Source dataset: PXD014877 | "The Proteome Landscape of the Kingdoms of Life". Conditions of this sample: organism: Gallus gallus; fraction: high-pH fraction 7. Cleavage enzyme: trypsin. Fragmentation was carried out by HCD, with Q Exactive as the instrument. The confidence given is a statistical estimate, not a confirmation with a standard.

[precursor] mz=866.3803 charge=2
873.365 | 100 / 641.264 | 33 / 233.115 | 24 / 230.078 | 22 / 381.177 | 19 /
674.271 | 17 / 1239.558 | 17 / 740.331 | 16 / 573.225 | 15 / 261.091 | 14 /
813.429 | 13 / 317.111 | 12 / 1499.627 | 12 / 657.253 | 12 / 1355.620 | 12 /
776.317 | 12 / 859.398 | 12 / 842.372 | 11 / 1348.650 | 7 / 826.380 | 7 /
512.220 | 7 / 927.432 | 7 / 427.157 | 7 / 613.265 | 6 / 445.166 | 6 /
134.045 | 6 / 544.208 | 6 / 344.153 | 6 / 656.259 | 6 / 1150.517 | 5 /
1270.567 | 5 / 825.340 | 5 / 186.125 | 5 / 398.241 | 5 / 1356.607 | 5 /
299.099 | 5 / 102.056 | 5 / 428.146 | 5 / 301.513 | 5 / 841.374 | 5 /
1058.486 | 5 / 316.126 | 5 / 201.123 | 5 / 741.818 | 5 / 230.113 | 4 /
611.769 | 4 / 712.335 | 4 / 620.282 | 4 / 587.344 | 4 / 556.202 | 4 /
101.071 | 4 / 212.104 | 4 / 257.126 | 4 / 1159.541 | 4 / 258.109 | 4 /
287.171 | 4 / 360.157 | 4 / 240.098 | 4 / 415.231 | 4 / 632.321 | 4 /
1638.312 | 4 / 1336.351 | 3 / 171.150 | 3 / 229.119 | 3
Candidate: DNSQQTK[Carbamidomethyl]PPGEMEVD
Match confidence: 90%
Alternatives: n/a
Molecular formula: C69H110N20O30S | Matched intensity: 77% | Taxon: Gallus gallus | Stretches of unproven order: D1-N2, P9-E11, M12-E13
Peak labels:
873.365 | 100 y8 / 641.264 | 33 internal PPGEME / 233.115 | 24 y2 / 230.078 | 22 b2 / 381.177 | 19 internal PPGE /
674.271 | 17 b6 / 1239.558 | 17 b11 / 740.331 | 16 ? / 573.225 | 15 b5 / 261.091 | 14 internal EM /
813.429 | 13 ? / 317.111 | 12 b3 / 1499.627 | 12 b13 / 657.253 | 12 b6-NH3 / 1355.620 | 12 ? /
776.317 | 12 y7 / 859.398 | 12 b7 / 842.372 | 11 b7-NH3 / 1348.650 | 7 ? / 826.380 | 7 ? /
512.220 | 7 internal PPGEM / 927.432 | 7 ? / 427.157 | 7 b4-H2O / 613.265 | 6 ? / 445.166 | 6 b4 /
134.045 | 6 y1 / 544.208 | 6 internal PGEME / 344.153 | 6 ? / 656.259 | 6 b6-H2O / 1150.517 | 5 ? /
1270.567 | 5 y11-NH3 / 825.340 | 5 ? / 186.125 | 5 ? / 398.241 | 5 ? / 1356.607 | 5 ? /
299.099 | 5 b3-H2O / 102.056 | 5 imm. E / 428.146 | 5 b4-NH3 / 301.513 | 5 ? / 841.374 | 5 b7-H2O /
1058.486 | 5 y9 / 316.126 | 5 ? / 201.123 | 5 internal EV-CO / 741.818 | 5 b13-NH3(2+) / 230.113 | 4 internal QT /
611.769 | 4 b11-NH3(2+) / 712.335 | 4 ? / 620.282 | 4 b11(2+) / 587.344 | 4 ? / 556.202 | 4 b5-NH3 /
101.071 | 4 imm. Q / 212.104 | 4 internal QT-H2O / 257.126 | 4 internal QQ / 1159.541 | 4 y10 / 258.109 | 4 ? /
287.171 | 4 internal TK[Carbamidomethyl] / 360.157 | 4 internal MEV / 240.098 | 4 ? / 415.231 | 4 internal QTK[Carbamidomethyl] / 632.321 | 4 ? /
1638.312 | 4 ? / 1336.351 | 3 ? / 171.150 | 3 ? / 229.119 | 3 internal EV